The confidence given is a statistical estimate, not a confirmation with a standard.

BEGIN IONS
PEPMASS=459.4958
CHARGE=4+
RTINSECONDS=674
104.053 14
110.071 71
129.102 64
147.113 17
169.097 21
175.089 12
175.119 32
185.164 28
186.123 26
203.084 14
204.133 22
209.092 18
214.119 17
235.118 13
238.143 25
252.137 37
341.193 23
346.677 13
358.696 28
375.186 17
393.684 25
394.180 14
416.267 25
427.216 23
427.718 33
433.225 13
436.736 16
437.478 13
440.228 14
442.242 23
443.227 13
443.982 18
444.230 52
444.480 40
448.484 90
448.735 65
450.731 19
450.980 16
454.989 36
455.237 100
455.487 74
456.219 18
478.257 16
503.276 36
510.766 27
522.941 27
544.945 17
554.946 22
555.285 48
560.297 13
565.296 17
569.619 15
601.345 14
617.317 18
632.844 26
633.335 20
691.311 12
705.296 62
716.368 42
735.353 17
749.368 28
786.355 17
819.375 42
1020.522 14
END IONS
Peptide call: [+26.0157]-NKPHVNVGTIGHVDHGK, 80%
Assignments: [(147.113, "y1"), (204.133, "y2"), (341.193, "y3"), (456.219, "y4"), (555.285, "y5"), (346.677, "y6(2+)"), (749.368, "y7"), (375.186, "y7(2+)"), (1020.522, "y10"), (510.766, "y10(2+)"), (560.297, "y11(2+)"), (617.317, "y12(2+)"), (522.941, "y15(3+)"), (503.276, "b4"), (252.137, "b4(2+)"), (358.696, "b6(2+)"), (436.736, "b8(2+)"), (129.102, "y1-H2O"), (186.123, "y2-H2O"), (478.257, "b9-H2O(2+)"), (454.989, "precursor-H2O(4+)"), (455.237, "precursor-NH3(4+)"), (110.071, "Imm-H"), (455.487, "precursor-NH3(4+) M+1")]

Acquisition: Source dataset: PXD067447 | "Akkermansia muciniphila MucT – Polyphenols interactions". The sample was taken from Akkermansia muciniphila ATCC BAA-835. Recorded for this sample: strain: MucT (ATCC BAA-835); material: cells; medium: basal medium; treatment: vehicle control; time: 21 h. The digesting enzyme was trypsin. Data were collected with HCD fragmentation on Orbitrap Exploris 480.